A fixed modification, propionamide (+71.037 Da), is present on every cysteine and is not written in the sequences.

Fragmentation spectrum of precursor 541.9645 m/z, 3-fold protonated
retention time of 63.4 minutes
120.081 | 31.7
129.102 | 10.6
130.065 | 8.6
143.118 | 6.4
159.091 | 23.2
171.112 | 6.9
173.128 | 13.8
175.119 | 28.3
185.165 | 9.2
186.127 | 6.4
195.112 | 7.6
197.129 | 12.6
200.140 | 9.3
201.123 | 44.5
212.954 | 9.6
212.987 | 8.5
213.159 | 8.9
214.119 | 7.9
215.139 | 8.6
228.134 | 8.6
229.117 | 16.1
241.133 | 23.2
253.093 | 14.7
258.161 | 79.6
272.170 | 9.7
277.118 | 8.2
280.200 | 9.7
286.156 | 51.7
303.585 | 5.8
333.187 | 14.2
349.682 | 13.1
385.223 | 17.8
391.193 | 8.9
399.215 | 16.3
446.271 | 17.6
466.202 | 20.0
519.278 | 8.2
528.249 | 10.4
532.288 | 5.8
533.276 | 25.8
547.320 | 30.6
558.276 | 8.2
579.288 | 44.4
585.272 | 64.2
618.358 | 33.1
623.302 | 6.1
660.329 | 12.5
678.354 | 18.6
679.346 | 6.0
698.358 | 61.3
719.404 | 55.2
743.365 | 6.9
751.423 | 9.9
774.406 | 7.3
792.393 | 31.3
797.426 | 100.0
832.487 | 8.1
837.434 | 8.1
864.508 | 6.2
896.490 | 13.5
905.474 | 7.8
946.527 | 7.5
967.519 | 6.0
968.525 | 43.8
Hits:
* DHGGVIVNITATLGTR | secure
Molecular formula: C69H118N22O23
Calculated mass: 1622.8740 Da
Mass error: -1.4 ppm
From protein: Peroxisomal 2,4-dienoyl-CoA reductase [(3E)-enoyl-CoA-producing] (DECR2, Q3ZBW6)
Position in protein: 155-170
Organism: Bos taurus
Precursor neutral mass: 1622.872 Da
Annotation: 175.119 (y1); 214.119 (int GGV); 253.093 (b2); 258.161 (y2-H2O); 333.187 (y3); 446.271 (y4); 466.202 (b5); 547.320 (y5); 579.288 (b6); 618.358 (y6); 678.354 (b7); 719.404 (y7); 792.393 (b8); 832.487 (y8); 905.474 (b9); 946.527 (y9)

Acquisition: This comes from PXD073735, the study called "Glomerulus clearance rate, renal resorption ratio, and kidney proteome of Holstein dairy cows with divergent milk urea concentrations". Origin (species): Bos taurus. Digest: trypsin. Source instrument: Q Exactive HF.